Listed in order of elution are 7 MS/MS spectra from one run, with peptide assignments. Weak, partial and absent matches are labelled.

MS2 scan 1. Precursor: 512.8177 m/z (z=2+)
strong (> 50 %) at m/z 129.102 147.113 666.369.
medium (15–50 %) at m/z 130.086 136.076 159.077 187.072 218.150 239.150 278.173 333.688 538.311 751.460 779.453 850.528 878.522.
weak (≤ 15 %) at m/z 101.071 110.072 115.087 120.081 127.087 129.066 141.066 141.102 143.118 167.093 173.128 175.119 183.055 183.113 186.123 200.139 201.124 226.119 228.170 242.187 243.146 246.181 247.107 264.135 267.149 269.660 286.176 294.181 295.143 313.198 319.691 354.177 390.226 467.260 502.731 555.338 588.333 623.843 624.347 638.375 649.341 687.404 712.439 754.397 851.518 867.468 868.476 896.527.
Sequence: [Carbamidomethyl]-VRPQQLVK
Confidence: weak
Fragment matches: 101.071 imm(Q); 129.102 a1; 130.086 y1-NH3; 147.113 y1; 226.119 int. PQ; 228.170 y2-H2O; 246.181 y2; 269.660 b4^2; 313.198 b2; 333.688 b5^2; 354.177 int. PQQ; 390.226 b6^2; 467.260 int. PQQL; 538.311 b4; 638.375 a5; 649.341 b5-NH3; 666.369 b5; 712.439 y6; 751.460 a6; 779.453 b6; 850.528 a7; 851.518 y7-NH3; 878.522 b7

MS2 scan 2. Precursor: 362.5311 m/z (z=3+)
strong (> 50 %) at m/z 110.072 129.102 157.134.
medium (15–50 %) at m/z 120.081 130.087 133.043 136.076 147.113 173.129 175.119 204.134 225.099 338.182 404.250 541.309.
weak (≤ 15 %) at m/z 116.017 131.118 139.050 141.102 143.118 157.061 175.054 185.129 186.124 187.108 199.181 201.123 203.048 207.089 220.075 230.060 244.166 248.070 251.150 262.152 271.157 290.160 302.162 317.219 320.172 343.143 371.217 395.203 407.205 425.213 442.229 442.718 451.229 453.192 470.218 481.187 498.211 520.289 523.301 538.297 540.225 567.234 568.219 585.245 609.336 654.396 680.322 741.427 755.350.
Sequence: IAC[Carbamidomethyl]SLH[Carbamidomethyl]VTK
Confidence: very weak
Could also be: IAC[Carbamidomethyl]SLHVTK[Carbamidomethyl], very weak
Fragment matches (top candidate): 110.072 imm(H); 129.102 y1-H2O; 130.087 y1-NH3; 133.043 imm(C(cam)); 147.113 y1; 157.134 a2; 185.129 b2; 262.152 y4-H2O^2; 271.157 y4^2; 371.217 y6^2; 395.203 int. SLH[Carbamidomethyl]; 442.229 y7-H2O^2; 442.718 y7-NH3^2; 451.229 y7^2; 523.301 y4-H2O; 541.309 y4; 654.396 y5; 741.427 y6

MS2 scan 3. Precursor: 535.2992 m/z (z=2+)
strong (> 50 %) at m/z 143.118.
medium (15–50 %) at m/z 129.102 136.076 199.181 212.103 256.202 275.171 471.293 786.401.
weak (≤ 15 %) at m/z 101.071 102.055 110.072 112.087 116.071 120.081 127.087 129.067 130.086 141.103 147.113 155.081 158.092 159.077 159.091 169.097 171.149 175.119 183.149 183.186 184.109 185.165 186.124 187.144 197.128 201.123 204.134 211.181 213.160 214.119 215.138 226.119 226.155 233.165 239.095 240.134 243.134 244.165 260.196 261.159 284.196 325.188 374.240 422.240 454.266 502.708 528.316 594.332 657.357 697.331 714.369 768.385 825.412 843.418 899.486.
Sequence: unidentified

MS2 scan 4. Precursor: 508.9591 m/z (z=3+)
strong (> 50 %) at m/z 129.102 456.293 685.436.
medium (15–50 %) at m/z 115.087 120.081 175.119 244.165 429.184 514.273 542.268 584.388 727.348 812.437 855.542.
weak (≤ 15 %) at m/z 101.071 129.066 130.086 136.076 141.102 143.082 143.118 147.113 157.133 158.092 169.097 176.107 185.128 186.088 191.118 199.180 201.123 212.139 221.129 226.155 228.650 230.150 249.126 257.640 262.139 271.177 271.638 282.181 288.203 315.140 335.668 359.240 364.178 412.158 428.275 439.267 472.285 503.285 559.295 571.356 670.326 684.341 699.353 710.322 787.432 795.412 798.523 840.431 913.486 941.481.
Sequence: unknown

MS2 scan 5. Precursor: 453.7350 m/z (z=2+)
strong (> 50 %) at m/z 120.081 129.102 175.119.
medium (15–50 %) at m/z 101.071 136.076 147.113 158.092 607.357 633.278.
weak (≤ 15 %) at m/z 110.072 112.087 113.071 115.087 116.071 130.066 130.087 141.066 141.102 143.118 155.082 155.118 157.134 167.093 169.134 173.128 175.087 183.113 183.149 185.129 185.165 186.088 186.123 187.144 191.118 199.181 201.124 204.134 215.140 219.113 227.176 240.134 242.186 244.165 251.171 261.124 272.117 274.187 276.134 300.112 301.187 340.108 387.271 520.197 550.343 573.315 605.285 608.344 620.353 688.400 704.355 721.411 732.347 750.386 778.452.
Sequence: C[Pyro-carbamidomethyl]RGYLVR
Confidence: moderate
Fragment matches: 112.087 imm(R-NH3); 136.076 imm(Y); 158.092 y1-NH3; 175.119 y1; 272.117 a2; 274.187 y2; 300.112 b2; 340.108 b3-NH3; 387.271 y3; 520.197 b4; 605.285 a5; 607.357 y5; 633.278 b5; 704.355 a6; 732.347 b6

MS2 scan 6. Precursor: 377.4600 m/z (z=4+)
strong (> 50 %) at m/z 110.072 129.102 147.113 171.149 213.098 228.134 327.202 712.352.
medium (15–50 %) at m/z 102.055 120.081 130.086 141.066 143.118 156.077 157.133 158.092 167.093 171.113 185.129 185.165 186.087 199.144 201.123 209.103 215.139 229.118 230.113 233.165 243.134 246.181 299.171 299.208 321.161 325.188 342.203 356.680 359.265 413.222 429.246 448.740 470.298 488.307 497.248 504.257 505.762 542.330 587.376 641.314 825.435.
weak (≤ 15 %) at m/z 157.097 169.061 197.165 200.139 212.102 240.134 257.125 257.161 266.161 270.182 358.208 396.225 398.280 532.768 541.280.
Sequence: VVAGVANALAHKYH[Carbamidomethyl]
Confidence: moderate
Fragment matches: 110.072 imm(H); 171.149 a2; 199.144 b2; 213.098 y1; 228.134 int. VAG; 257.125 int. ANA; 270.182 b3; 299.171 int. NAL; 299.208 a4; 321.161 y4^2; 327.202 b4; 356.680 y5^2; 413.222 y6^2; 448.740 y7^2; 497.248 y8-NH3^2; 504.257 y3; 505.762 y8^2; 532.768 y9-NH3^2; 541.280 y9^2; 641.314 y4; 712.352 y5; 825.435 y6

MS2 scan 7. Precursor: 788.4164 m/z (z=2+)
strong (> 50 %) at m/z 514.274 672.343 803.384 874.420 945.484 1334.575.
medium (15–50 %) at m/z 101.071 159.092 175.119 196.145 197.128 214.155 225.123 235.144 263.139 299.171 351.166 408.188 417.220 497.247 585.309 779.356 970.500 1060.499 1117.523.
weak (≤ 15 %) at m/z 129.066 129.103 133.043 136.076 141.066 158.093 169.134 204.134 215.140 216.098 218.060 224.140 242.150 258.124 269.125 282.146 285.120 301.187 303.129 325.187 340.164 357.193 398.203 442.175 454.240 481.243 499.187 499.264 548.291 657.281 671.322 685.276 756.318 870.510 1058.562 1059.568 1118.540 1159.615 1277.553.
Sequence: unknown

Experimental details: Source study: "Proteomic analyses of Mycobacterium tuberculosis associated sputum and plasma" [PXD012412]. Species in the dataset: Mycobacterium tuberculosis and Homo sapiens. Proteomic survey of sputum and blood plasma from people with active tuberculosis, latent tuberculosis and healthy individuals, aiming to find biomarkers that distinguish infection outcomes. Sample details: extract: FASP tryptic digest. The protease here was trypsin. Spectra were recorded on Q Exactive using HCD fragmentation.